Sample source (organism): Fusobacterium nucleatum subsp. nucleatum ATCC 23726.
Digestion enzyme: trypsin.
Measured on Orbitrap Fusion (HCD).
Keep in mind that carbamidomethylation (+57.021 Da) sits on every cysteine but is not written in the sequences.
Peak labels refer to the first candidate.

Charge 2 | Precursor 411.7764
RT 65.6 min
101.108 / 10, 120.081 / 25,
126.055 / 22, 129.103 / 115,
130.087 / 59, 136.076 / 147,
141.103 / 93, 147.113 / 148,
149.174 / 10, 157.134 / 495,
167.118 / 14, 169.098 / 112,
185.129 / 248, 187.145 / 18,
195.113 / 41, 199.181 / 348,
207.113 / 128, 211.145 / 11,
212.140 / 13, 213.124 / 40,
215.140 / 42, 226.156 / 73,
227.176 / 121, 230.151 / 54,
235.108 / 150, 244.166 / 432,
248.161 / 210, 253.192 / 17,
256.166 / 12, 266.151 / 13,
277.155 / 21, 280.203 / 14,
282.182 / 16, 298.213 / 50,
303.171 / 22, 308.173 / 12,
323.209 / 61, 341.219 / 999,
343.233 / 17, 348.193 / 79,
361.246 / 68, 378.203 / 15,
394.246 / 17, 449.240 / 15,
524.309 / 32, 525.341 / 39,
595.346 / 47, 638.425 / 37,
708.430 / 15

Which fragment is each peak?
y1 = 147.113, y2 = 244.166, y3 = 341.219, y5 = 525.341, y6 = 638.425, b2 = 185.129, b3 = 298.213, y1-H2O = 129.103, y1-NH3 = 130.087, y2-H2O = 226.156, y3-H2O = 323.209, y4-H2O = 394.246, b2-H2O = 167.118, b3-H2O = 280.203, a2 = 157.134, internal-AP-CO = 141.103, internal-AP = 169.098, internal-PP = 195.113, internal-APP = 266.151, internal-IAP = 282.182, Imm-K = 101.108

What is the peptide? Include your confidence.
ALIIAPPK
Match probability: 0.95
Likely co-fragmented peptide: LLAYLTK (2+), giving b2 = 227.176, y2 = 248.161, y3 = 361.246, y4 = 524.309, y5 = 595.346, y6 = 708.430